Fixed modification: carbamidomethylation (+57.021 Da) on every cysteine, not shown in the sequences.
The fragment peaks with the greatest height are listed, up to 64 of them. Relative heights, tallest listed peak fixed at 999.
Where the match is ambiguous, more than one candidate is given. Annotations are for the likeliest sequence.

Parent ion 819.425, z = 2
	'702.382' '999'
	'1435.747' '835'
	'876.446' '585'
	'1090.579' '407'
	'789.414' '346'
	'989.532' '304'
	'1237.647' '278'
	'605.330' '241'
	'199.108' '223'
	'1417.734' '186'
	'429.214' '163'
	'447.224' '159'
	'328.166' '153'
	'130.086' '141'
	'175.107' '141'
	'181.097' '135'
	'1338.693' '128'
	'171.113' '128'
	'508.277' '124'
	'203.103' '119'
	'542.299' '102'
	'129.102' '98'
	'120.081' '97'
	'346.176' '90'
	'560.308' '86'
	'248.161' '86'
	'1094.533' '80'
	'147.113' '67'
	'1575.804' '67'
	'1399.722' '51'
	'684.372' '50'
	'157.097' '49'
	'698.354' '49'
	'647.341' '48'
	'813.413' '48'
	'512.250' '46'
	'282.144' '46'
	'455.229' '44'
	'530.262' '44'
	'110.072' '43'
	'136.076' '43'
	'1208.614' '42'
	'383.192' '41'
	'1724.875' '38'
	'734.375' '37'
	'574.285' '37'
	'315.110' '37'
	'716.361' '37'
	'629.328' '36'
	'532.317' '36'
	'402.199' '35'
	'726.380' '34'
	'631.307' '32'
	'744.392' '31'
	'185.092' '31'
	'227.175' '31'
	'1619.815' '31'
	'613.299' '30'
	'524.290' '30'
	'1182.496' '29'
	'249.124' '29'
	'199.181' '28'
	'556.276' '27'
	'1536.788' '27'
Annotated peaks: immonium F = 120.081, y1-18 = 129.102, y1-17 = 130.086, immonium Y = 136.076, y1 = 147.113, internal-TP-28 = 171.113, a2 = 175.107, internal-TP-18 = 181.097, b2-18 = 185.092, internal-TP = 199.108, b2 = 203.103, y2 = 248.161, internal-TF = 249.124, b3-18 = 282.144, internal-PTF-18 = 328.166, internal-PTF = 346.176, b4-18 = 383.192, internal-TPTF = 447.224, internal-PPPY = 455.229, y4 = 508.277, b5-18 = 530.262, internal-PPPYT = 556.276, internal-PTFTL = 560.308, y5 = 605.330, b6-18 = 631.307, internal-PTFTLS = 647.341, y6-18 = 684.372, y6 = 702.382, b7-18 = 744.392, y7 = 789.414, y8 = 876.446, y9 = 989.532, y10 = 1090.579, y11 = 1237.647, y12 = 1338.693, y13-18 = 1417.734, y13 = 1435.747, y14 = 1536.788
Sequence: TTPTFTLSSPPPYTK - 99%
Chemical formula: C76H116N16O24; Calculated mass: 1636.8348 Da; Backbone bonds with an ion: 13 of 14; Species: Gallus gallus; Neutral mass: 1636.835 Da

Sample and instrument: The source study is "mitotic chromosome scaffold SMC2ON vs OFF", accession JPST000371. Source organism: Gallus gallus. The sample: material: mitotic chromosome scaffold; silac mix: SMC2 on versus SMC2 off. Protein digestion was performed with trypsin. Mass spectrometer: LTQ Orbitrap Velos.